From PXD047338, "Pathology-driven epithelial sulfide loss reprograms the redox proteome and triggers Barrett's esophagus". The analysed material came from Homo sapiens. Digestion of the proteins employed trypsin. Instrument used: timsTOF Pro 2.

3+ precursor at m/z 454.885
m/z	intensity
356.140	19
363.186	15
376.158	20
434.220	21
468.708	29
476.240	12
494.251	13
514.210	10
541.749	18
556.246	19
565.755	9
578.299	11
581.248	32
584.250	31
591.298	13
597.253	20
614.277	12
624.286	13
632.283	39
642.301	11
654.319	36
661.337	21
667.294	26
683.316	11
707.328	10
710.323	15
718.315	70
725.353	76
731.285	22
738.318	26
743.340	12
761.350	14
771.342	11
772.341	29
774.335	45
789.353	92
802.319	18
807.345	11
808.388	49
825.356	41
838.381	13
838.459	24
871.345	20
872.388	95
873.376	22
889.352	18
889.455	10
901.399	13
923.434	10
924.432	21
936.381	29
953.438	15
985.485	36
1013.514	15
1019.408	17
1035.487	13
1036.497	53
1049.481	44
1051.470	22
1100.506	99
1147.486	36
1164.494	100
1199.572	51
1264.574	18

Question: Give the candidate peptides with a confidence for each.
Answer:
1. VVDLM[Oxidation]AHM[Oxidation]ASKE - 99%

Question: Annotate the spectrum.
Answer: 363.186 = y3, 434.220 = y4, 581.248 = y5, 718.315 = y6, 789.353 = y7, 936.381 = y8, 468.708 = y8^2+, 1049.481 = y9, 1164.494 = y10, 632.283 = y11^2+, 654.319 = y6-64, 725.353 = y7-64, 771.342 = y7-18, 772.341 = y7-17, 872.388 = y8-64, 1147.486 = y10-17, 1199.572 = y11-64

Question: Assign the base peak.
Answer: The m/z 1164.494 peak is y10, meaning the last 10 residues (DLMAHMASKE), charge 1+.